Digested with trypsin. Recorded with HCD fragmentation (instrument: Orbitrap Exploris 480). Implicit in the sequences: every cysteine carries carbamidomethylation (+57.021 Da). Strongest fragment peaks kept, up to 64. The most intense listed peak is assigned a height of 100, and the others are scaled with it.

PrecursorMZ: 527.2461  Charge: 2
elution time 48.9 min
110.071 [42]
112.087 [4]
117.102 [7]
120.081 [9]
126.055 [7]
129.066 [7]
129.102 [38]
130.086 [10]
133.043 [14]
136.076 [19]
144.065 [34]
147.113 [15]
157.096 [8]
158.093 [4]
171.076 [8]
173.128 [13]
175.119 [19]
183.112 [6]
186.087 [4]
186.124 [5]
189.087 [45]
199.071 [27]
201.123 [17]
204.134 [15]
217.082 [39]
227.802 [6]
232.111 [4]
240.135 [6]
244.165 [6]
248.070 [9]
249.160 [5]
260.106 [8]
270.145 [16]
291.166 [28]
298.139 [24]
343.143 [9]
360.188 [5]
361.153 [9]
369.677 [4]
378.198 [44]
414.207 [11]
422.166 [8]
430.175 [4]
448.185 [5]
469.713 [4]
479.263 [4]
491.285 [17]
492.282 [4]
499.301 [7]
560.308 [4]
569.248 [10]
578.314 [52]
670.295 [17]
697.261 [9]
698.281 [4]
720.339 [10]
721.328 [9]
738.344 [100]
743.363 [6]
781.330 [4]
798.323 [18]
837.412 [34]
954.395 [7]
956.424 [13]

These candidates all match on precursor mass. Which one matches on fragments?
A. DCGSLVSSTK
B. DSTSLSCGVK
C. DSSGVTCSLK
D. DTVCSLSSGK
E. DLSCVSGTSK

Final answer: D, DTVCSLSSGK. b and y ion matches: 1 for A, 1 for B, 1 for C, 10 for D and 4 for E.

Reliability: 0.99
Annotated peaks: y1 147.11, y2 204.13, y3 291.17, y4 378.20, y5 491.29, y6 578.31, y7 738.34, y7^2 369.68, y8 837.41, b2 217.08, y1-H2O 129.10, y1-NH3 130.09, y2-H2O 186.12, y4-H2O 360.19, y6-H2O 560.31, y7-H2O 720.34, b2-H2O 199.07, b3-H2O 298.14, a2 189.09, internal-TV-CO 173.13, internal-TV-H2O 183.11, internal-TV 201.12, internal-VC-CO 232.11, internal-CS 248.07, internal-VC 260.11, internal-TVC-H2O 343.14, internal-TVC 361.15, internal-TVCS 448.19, immonium C(cam) 133.04